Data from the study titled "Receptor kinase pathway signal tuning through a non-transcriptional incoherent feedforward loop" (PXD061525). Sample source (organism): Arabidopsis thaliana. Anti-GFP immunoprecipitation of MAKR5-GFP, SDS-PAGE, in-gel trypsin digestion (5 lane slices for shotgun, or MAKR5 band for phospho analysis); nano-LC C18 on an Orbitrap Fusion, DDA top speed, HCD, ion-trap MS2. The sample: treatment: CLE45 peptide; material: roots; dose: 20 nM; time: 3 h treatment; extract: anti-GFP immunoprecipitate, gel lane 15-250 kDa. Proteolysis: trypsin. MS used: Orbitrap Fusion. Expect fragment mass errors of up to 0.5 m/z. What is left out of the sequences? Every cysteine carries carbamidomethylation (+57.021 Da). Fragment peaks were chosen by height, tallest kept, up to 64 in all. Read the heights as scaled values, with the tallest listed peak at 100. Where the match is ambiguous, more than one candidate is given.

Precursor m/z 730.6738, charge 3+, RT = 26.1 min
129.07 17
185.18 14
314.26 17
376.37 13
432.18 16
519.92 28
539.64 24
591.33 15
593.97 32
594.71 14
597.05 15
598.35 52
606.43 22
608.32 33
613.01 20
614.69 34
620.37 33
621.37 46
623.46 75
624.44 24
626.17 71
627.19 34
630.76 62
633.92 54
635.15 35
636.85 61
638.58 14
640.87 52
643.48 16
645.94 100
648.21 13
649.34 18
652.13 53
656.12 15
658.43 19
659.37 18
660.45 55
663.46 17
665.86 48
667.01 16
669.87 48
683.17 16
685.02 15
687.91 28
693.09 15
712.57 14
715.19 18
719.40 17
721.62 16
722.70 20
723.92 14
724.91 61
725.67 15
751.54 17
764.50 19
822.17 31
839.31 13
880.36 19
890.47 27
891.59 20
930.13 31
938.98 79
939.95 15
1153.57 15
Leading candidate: SPEPHDSSEADSAEKPTHIR
Probability correct: 99%
Alternatives: none
Modified residues: none
Molecular formula: C90H140N28O36
Calculated mass: 2188.9985 Da
Explained intensity: 28%
Order not shown by the fragments: S1-P2, S7-E9, D11-S12, P16-R20
Assigned peaks: 185.18 = b2 | 314.26 = b3 | 593.97 = y16^3 | 606.43 = y5-NH3 | 613.01 = y11^2 | 620.37 = b12^2 | 623.46 = y5 | 624.44 = y5+i | 656.12 = b13^2 | 663.46 = b6 or y18-H2O^3 | 724.91 = precursor-H2O^3 | 751.54 = y6 | 764.50 = y14^2 | 822.17 = y15^2 | 880.36 = y7 | 890.47 = y16^2 | 938.98 = y17^2 | 1153.57 = y10